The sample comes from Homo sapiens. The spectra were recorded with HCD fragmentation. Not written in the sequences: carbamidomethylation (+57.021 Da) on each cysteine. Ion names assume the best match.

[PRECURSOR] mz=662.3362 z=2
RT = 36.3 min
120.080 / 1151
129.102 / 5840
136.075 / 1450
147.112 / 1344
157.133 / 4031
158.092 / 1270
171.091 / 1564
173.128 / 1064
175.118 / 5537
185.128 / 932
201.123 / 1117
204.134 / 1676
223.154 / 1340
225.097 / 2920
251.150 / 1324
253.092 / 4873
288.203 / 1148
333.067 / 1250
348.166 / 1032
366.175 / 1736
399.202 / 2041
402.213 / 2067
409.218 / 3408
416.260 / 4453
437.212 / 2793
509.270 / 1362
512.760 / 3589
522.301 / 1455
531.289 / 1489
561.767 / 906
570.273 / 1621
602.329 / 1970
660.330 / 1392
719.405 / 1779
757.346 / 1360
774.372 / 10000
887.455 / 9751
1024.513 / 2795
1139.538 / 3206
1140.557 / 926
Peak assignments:
- 157.133: a2
- 158.092: y1-NH3
- 175.118: y1
- 185.128: b2
- 223.154: internal HL-CO
- 225.097: internal DH-CO
- 251.150: internal HL
- 253.092: internal DH
- 288.203: y2
- 366.175: internal IDH
- 409.218: a4
- 416.260: y3
- 437.212: b4
- 512.760: y8^2+
- 531.289: y4
- 570.273: y9^2+
- 660.330: y5
- 757.346: y6-NH3
- 774.372: y6
- 887.455: y7
- 1024.513: y8
- 1139.538: y9
Best candidate: AIDHLNEDQLR
Confidence in the match: almost certain
Mods: none | Theoretical neutral mass: 1322.6579 Da | Mass error: -0.0 ppm | Intensity explained: 70% | Bonds covered: 9 of 10 | Protein: Troponin T, cardiac muscle (TNNT2, P45379) | Observed mass: 1322.658 Da | Order not shown by the fragments: A1-I2